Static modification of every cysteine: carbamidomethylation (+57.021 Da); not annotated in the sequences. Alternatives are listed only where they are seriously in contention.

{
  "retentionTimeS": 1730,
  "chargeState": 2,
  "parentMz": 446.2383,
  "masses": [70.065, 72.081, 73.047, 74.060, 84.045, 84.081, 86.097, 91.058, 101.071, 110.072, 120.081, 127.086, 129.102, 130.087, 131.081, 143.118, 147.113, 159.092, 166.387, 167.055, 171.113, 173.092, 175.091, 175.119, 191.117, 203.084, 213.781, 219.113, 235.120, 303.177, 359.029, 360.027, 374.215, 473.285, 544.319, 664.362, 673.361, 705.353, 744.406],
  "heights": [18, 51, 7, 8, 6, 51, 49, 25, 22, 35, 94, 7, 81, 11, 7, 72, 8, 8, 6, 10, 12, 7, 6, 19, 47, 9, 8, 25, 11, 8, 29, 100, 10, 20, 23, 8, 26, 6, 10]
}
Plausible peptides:
#1 FAEAVAAGR (prob. 99%)
Modifications: none | Monoisotopic mass: 890.4610 Da | Bonds covered: 7 of 8
Peak identities:
120.081  immonium F
72.081  immonium V
191.117  a2
673.361  y7
219.113  b2
544.319  y6
473.285  y5
175.119  y1
374.215  y4
744.406  y8
303.177  y3
84.045  immonium E-H2O

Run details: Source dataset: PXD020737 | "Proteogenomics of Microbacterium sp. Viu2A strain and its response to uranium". The origin of the sample is Microbacterium sp. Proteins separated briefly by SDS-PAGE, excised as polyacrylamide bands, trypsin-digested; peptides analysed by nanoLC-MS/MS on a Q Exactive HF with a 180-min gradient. Sample conditions: strain: Viu2A. Digestion: trypsin. These spectra were measured on Q Exactive HF.